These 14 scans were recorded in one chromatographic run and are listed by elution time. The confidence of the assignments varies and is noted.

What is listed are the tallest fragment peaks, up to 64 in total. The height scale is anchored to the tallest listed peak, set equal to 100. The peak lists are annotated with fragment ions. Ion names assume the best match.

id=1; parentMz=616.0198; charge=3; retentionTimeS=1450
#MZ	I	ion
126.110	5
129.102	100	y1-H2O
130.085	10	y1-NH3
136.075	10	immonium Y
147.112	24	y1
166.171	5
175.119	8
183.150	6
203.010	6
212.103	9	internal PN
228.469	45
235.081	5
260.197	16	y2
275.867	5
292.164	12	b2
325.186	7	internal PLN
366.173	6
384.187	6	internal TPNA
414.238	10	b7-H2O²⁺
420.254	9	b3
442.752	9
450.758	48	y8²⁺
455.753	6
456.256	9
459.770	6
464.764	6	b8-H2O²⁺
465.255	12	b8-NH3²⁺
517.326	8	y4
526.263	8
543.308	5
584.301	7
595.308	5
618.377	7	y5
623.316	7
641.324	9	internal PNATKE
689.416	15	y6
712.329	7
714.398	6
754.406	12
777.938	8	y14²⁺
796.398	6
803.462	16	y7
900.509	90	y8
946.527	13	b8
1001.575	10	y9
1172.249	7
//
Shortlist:
  KYKPLNTTPNATKEIK (confidence 99%)
Elemental formula: C83H140N22O25
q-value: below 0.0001
Neutral mass: 1845.038 Da

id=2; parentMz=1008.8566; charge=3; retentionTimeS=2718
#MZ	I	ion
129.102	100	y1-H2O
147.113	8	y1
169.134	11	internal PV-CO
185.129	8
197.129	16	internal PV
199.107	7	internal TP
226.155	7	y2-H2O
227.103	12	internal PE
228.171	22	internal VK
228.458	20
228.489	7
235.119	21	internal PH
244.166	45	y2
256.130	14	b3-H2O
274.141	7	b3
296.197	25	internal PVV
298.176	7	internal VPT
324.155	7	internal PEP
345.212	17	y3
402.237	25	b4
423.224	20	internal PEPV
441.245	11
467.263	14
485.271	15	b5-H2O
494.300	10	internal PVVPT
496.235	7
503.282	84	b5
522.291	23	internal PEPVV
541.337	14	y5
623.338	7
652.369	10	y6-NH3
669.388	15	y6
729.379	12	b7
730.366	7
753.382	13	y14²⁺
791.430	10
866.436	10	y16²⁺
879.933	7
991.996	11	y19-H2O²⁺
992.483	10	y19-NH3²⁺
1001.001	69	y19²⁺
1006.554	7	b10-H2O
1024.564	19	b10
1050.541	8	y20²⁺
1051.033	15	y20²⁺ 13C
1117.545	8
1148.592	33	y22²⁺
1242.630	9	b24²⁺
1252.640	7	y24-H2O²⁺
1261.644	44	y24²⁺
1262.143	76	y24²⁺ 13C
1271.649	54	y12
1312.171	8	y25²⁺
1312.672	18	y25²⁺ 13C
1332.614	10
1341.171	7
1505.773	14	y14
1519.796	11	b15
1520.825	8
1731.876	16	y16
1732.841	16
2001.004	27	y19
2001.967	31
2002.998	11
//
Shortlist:
  SSVKTPEPVVPTAPEPHPTTSTDQPVTPK (confidence 99%)
Elemental formula: C133H214N34O46
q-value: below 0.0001
Neutral mass: 3023.548 Da

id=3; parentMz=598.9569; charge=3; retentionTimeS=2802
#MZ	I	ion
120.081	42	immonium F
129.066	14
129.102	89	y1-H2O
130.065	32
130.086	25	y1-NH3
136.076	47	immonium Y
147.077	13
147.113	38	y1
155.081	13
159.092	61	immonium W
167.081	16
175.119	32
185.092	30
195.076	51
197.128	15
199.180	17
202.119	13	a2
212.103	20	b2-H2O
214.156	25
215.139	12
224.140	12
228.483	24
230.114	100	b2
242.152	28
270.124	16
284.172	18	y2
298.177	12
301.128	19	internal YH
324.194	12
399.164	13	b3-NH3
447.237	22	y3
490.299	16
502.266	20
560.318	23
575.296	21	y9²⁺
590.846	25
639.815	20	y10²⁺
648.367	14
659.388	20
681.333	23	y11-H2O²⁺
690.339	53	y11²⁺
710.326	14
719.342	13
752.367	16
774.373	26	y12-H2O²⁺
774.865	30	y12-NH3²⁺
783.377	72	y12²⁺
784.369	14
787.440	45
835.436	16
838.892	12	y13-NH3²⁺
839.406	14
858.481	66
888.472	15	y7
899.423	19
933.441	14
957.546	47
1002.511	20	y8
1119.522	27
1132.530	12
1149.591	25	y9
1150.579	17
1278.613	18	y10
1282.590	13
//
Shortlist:
  TQWTEFNGIRDYHK (confidence 99%)
Elemental formula: C81H115N23O24
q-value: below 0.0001
Neutral mass: 1793.849 Da
Probable second peptide in the scan: QLVAGAVAGAVSR, charge 2, m/z 599.85; its peaks: y1 175.119, b2 242.152, y6 560.318, y7 659.388, y9 787.440, y10 858.481, y11 957.546

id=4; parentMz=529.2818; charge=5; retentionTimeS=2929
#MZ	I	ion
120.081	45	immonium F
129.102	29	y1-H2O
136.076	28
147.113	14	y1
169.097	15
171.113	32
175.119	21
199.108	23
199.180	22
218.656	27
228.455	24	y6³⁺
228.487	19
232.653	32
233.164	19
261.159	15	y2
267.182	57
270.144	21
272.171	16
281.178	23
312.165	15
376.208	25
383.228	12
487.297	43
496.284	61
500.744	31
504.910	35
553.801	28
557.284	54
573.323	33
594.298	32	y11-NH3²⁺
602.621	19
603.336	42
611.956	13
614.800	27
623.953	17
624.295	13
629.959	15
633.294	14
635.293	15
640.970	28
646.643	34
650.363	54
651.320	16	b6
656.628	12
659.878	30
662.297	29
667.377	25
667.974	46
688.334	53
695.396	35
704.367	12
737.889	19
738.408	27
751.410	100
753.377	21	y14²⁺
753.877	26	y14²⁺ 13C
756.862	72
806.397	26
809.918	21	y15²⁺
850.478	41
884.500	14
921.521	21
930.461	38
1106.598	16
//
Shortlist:
  ASQHQVLFLLSDVAHAKNPTHSNK (confidence 90%)
Elemental formula: C116H184N36O35
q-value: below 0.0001
Neutral mass: 2641.373 Da
Probable second peptide in the scan: TPALVNAAVTYSKPR, charge 3, m/z 529.97; its peaks: y1 175.119, b2 199.108, b3 270.144, y2 272.171, b4 383.228, y4 487.297, y5 650.363, b7 667.377, y6 751.410, y7 850.478, y8 921.521, y10 1106.598

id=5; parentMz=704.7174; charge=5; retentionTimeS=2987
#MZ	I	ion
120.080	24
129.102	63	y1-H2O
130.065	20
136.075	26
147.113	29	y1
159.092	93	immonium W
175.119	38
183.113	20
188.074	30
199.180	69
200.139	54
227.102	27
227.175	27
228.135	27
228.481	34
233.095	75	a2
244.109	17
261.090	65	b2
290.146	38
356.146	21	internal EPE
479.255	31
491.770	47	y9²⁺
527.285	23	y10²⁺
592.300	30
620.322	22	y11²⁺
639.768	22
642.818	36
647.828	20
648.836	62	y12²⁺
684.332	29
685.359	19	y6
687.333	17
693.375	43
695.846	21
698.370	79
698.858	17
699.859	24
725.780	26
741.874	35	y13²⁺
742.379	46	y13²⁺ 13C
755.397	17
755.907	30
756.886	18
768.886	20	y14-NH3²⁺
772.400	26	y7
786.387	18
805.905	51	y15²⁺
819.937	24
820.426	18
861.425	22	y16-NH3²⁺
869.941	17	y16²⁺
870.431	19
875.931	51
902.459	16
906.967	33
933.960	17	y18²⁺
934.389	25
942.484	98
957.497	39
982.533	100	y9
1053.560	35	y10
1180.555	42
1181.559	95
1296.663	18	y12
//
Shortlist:
  MEPEEPHSEGASQEDGAQGAWGWAPLSHGSKEK (confidence 90%)
Elemental formula: C150H219N43O54S
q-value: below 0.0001
Neutral mass: 3518.551 Da

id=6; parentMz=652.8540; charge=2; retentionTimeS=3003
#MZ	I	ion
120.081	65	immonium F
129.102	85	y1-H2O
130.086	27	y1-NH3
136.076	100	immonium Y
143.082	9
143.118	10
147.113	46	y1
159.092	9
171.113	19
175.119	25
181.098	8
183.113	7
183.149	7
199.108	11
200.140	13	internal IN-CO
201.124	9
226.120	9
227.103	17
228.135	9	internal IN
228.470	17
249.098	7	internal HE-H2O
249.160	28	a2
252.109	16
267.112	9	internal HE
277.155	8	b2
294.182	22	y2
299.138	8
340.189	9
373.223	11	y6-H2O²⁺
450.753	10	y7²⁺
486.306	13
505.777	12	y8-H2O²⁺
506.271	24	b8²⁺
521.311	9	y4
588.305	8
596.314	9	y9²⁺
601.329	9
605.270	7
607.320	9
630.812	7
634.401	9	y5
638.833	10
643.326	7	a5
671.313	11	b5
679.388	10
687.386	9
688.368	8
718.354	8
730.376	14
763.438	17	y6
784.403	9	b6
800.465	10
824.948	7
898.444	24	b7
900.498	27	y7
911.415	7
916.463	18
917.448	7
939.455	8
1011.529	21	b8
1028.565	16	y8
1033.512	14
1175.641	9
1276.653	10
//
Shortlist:
  LYQHEINLFK (confidence 99%)
Elemental formula: C62H93N15O16
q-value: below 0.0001
Neutral mass: 1303.693 Da

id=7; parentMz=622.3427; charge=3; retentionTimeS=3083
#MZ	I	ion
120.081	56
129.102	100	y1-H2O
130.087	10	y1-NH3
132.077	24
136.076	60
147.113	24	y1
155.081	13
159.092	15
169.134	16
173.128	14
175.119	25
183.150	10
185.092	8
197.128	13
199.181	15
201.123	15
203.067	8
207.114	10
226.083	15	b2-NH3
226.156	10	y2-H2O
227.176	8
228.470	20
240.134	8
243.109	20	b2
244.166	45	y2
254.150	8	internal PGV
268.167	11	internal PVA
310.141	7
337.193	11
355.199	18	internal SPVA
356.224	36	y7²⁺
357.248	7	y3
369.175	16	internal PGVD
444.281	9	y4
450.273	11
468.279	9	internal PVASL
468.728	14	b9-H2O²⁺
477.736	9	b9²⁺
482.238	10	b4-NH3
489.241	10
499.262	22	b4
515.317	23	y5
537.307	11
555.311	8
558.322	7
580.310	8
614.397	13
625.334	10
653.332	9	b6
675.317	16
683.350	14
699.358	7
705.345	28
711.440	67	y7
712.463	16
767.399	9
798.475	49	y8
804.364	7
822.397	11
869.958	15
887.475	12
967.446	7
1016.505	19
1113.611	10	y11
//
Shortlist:
  NQKQPGVDSLSPVASLPK (confidence 99%)
Elemental formula: C81H137N23O27
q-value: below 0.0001
Neutral mass: 1864.006 Da

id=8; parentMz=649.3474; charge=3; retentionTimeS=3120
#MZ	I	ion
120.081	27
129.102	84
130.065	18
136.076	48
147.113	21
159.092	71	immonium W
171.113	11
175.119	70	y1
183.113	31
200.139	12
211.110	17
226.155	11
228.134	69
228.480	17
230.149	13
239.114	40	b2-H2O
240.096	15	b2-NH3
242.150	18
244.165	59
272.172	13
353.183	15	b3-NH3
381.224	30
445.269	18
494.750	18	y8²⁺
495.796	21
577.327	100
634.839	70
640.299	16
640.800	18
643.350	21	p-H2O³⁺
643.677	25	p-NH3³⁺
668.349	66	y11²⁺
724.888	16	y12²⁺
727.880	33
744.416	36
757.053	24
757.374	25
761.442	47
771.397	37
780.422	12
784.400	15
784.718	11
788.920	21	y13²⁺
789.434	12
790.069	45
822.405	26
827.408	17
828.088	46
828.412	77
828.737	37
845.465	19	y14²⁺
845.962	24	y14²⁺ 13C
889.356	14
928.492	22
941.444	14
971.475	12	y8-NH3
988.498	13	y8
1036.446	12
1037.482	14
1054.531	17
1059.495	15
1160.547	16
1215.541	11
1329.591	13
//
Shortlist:
  QQLQLPLHPSWEASRR (confidence 90%)
Elemental formula: C86H136N28O24
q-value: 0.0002
Neutral mass: 1945.020 Da

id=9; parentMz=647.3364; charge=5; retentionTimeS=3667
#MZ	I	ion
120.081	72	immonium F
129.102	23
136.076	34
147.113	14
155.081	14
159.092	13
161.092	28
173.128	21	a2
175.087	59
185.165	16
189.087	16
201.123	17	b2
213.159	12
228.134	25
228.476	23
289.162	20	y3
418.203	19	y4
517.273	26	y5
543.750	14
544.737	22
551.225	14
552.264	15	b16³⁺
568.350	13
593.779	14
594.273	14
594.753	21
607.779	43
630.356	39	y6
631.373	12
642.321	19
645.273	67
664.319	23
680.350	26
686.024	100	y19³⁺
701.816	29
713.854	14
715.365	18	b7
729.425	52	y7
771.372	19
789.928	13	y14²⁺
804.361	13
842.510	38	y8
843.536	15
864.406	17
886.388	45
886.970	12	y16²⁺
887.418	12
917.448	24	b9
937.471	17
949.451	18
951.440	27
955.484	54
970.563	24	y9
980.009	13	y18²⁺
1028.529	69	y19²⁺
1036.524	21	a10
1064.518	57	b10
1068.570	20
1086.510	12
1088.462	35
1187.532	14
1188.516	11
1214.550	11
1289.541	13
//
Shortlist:
  LSTGREAVCFIPGEGHTLQEHQIVLVEGGR (confidence 99%)
Elemental formula: C140H226N42O44S
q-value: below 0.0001
Neutral mass: 3231.646 Da

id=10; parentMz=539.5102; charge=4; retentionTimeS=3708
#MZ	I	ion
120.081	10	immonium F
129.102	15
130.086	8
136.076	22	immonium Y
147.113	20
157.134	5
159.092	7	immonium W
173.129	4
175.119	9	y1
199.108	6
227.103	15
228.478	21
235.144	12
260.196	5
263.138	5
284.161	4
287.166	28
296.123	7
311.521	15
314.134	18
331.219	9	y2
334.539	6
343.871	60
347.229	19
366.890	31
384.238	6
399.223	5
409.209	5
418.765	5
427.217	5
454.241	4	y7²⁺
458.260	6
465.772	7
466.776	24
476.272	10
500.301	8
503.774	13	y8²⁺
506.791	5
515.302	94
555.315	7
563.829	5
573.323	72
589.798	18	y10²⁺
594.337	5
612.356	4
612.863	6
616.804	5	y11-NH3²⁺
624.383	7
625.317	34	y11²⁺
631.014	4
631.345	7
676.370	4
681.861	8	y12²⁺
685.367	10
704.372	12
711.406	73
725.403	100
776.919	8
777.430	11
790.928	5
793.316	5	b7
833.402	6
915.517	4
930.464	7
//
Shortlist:
  YGAWDEALAGDVAFDKDRR (confidence 90%)
Elemental formula: C95H139N27O31
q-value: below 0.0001
Neutral mass: 2154.012 Da
Probable second peptide in the scan: VYFRLPRPPPPEMPESLK, charge 4, m/z 539.04; its peaks: y1 147.113, y2 260.196, b2 263.138, y3 347.229, y4 476.272, y5 573.323, y7 833.402, y8 930.464

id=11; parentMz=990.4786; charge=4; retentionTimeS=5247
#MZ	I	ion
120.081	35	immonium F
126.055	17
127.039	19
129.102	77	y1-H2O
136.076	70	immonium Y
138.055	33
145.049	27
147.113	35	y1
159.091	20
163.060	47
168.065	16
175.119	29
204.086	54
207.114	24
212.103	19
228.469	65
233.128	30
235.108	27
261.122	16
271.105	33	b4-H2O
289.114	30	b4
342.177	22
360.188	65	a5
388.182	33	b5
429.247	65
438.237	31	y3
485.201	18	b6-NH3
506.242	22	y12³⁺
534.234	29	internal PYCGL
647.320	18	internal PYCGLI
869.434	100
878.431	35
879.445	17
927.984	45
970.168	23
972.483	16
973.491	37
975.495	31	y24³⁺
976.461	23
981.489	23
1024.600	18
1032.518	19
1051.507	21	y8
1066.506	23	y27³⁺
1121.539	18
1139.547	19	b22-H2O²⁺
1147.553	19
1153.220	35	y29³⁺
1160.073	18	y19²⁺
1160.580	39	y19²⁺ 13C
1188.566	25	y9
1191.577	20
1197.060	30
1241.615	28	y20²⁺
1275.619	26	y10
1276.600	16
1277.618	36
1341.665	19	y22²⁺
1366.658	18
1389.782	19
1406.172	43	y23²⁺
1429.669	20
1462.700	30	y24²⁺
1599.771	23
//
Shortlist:
  SGSGVNPYCGLIEEAYGLDKIEFLQSHENQEIYQK (confidence 90%)
Elemental formula: C175H264N44O59S
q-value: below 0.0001
Neutral mass: 3957.885 Da

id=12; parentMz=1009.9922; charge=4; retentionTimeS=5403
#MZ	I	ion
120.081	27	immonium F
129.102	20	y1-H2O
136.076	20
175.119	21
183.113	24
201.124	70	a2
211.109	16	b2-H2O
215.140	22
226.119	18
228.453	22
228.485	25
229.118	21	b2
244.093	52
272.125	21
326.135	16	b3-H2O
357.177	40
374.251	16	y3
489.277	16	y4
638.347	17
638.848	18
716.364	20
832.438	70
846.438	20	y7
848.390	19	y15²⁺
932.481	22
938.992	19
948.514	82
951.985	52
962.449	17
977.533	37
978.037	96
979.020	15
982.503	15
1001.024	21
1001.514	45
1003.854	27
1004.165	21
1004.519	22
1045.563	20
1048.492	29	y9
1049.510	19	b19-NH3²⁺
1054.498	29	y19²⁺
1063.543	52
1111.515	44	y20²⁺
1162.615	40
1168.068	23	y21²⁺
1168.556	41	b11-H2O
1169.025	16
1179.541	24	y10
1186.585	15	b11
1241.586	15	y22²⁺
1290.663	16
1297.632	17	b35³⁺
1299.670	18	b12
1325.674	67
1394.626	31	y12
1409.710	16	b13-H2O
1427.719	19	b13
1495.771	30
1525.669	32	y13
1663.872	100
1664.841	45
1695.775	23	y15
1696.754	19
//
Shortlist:
  EVDTSLNGRVDLQQFLNGQNLGIMSQMSDIEDDARK (confidence 90%)
Elemental formula: C167H274N50O62S2
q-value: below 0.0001
Neutral mass: 4035.940 Da
Probable second peptide in the scan: QDIPAGLYVDPYELASLR, charge 2, m/z 1010.53; its peaks: y1 175.119, b2 244.093, b3 357.177, y8 948.514, y9 1063.543, y10 1162.615, y11 1325.674, y15 1663.872

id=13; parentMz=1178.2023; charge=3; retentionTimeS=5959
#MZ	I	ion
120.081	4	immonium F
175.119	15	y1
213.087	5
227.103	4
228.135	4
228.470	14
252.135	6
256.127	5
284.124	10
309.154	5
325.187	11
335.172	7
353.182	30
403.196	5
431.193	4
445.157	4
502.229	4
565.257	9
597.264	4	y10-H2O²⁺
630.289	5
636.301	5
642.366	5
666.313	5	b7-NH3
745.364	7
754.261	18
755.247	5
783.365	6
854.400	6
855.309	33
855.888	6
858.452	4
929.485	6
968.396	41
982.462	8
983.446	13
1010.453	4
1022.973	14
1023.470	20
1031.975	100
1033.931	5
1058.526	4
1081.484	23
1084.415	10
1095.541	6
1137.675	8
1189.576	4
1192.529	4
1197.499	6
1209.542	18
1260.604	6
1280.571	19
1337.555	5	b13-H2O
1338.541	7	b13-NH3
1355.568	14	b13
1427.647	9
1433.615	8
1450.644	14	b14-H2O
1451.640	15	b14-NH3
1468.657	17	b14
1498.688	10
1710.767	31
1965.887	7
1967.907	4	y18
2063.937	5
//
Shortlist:
  LGTPEANGQEENDLPPGTPDAFAQLLTCPYCDR (confidence 60%)
Neutral mass: 3531.585 Da

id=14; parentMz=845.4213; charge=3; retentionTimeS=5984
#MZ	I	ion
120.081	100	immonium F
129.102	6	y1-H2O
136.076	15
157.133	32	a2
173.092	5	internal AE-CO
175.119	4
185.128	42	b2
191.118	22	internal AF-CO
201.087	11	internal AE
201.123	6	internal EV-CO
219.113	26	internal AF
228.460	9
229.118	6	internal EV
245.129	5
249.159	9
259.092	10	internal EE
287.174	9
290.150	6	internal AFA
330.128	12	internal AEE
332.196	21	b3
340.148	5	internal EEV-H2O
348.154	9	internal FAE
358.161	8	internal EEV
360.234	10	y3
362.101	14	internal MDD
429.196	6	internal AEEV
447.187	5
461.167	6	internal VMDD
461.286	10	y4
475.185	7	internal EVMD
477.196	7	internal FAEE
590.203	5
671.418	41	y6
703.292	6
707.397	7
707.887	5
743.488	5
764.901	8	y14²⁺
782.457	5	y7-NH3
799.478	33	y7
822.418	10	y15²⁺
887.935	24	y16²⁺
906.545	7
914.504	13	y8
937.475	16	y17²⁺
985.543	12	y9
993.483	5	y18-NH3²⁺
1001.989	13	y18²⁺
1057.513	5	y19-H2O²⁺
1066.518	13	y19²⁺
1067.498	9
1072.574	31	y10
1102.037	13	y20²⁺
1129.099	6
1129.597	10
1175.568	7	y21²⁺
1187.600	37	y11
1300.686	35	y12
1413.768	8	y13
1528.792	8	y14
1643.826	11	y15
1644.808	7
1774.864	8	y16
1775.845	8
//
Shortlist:
  LAFAEEVMDDILDSADQPLTGRK (confidence 99%)
Elemental formula: C109H176N28O39S
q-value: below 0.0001
Neutral mass: 2533.242 Da

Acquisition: The sample material stems from Homo sapiens. Sample conditions: strain: HEK-293T; material: nuclear extract; extract: mNeonGreen-Trap immunoprecipitation. The protein sample was treated with trypsin for digestion. Spectra were recorded on Orbitrap Exploris 480 using HCD fragmentation.